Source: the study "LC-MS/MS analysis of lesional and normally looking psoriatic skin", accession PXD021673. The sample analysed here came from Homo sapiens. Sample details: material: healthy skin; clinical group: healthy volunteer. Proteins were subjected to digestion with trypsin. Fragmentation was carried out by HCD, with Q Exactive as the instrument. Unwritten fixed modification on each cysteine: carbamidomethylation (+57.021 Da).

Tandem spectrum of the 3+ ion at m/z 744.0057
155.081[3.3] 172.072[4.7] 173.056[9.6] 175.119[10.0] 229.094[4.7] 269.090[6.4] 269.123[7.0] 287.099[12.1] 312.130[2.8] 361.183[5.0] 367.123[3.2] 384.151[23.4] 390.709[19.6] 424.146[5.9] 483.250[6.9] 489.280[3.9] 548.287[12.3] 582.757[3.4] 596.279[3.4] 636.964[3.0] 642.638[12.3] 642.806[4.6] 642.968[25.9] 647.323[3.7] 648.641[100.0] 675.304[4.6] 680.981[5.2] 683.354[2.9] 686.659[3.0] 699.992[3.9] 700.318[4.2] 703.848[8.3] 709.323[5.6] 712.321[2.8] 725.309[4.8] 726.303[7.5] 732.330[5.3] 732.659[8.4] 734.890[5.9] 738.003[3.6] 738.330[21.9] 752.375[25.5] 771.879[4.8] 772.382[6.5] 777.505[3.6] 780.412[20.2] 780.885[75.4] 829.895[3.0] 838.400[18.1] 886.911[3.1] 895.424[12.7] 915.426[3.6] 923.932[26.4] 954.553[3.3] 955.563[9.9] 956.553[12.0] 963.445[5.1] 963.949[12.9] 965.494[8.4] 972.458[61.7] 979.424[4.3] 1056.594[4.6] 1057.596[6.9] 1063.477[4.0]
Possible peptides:
1) DGNPGNDGPP[+15.9949]GRDGQPGHKGER	90%
Modifications: oxidation on P10 | Molecular formula: C88H136N34O35 | Precursor mass error: +2.0 ppm | Intensity explained: 76% | Source protein: Collagen alpha-2(I) chain (COL1A2, P08123) | Location: 927-948 | Protein's organism: Homo sapiens | Precursor neutral mass: 2228.995 Da
Assigned peaks:
648.641: y19+++
780.885: y15++
972.458: y19++
923.932: y18++
752.375: y14++
384.151: b4
738.330: precursor-NH3+++
780.412: y7
390.709: y7++
838.400: y16++
963.949: y19-NH3++
895.424: y17++
287.099: b3
175.119: y1
173.056: b2
965.494: y9
703.848: y13++
269.123: internal-GNP
483.250: y9++
772.382: y15-H2O++ isotope
269.090: b3-H2O
424.146: b5-NH3
963.445: y19-H2O++
361.183: y3
771.879: y15-H2O++
172.072: internal-GN
489.280: y4
647.323: y12++
915.426: y18-NH3++
738.003: precursor-H2O+++
596.279: internal-PP[+15.9949]GRDG
155.081: internal-PG
367.123: b4-NH3
886.911: y17-NH3++
686.659: y20+++
683.354: y6